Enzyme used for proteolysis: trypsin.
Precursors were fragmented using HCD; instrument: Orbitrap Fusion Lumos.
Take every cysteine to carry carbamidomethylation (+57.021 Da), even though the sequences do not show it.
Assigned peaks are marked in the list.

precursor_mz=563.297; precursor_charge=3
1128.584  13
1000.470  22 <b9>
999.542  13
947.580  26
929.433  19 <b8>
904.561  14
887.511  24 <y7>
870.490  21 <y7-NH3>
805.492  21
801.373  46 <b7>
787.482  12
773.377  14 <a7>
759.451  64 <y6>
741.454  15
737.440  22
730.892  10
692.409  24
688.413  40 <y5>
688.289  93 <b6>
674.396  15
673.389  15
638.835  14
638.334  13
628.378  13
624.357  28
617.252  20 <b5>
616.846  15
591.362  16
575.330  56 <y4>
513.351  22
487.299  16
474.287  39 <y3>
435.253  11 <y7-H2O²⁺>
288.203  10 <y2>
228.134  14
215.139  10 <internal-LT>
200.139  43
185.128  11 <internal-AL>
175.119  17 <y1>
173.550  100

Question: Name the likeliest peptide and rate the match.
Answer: SRDEEALQALTWLR
Certainty: very strong
Further peaks fit a co-eluting peptide: LVHLQTLVLNGNPLLHAQLR/4 at m/z 563.09, with 487.299: y4, 591.362: b5, 624.357: y5, 692.409: b6, 737.440: y6, 805.492: b7, 904.561: b8, 947.580: y8